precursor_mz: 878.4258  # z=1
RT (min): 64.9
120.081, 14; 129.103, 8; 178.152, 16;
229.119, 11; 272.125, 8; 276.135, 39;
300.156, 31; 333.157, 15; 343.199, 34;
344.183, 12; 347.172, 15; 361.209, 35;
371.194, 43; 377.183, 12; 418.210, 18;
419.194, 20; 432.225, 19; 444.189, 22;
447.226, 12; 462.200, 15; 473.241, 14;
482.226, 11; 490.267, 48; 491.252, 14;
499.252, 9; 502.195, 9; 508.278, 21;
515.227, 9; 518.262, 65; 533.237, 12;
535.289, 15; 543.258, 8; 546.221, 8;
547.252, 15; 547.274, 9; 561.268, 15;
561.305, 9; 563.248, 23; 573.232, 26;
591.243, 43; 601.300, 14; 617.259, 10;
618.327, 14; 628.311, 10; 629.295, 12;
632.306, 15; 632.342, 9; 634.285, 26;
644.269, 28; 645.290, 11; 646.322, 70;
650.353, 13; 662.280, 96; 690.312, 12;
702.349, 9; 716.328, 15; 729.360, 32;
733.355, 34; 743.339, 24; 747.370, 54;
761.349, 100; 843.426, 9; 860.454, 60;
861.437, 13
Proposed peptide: AEEGGFAVV 90%; alternatively FLGENAEV 5%
Another sequence also explains some of the peaks.
Modified residues: none; Molecular formula: C39H59N9O14; Matched intensity: 32%; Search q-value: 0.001; Source protein: Lysine-specific demethylase 5B (KDM5B, Q9UGL1); Position in protein: 138-146; Protein's organism: Homo sapiens; Neutral mass: 877.419 Da
Interpreted peaks under the best match: imm(F) 120.081 | internal GFA 276.135 | internal GGFA 333.157 | a6 563.248 | b6-H2O 573.232 | b6 591.243 | a7 634.285 | b7-H2O 644.269 | b7 662.280 | a8 733.355 | b8-H2O 743.339 | b8 761.349
Further peaks fit a co-eluting peptide: VEAAFQTI/1 at m/z 878.46, with b2 229.119 | b3 300.156 | y3 361.209 | b4 371.194 | y4 508.278 | b5 518.262 | b6 646.322 | y6 650.353 | b7 747.370

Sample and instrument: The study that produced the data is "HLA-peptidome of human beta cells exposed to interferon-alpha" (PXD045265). Organism of origin: Homo sapiens. Conditions of this sample: strain: ECN90 beta-cell line; material: pancreatic beta cells; treatment: interferon-alpha; fraction: even HPLC fractions pool. The peptides were analyzed without enzymatic digestion. The mass spectrometer was Q Exactive HF.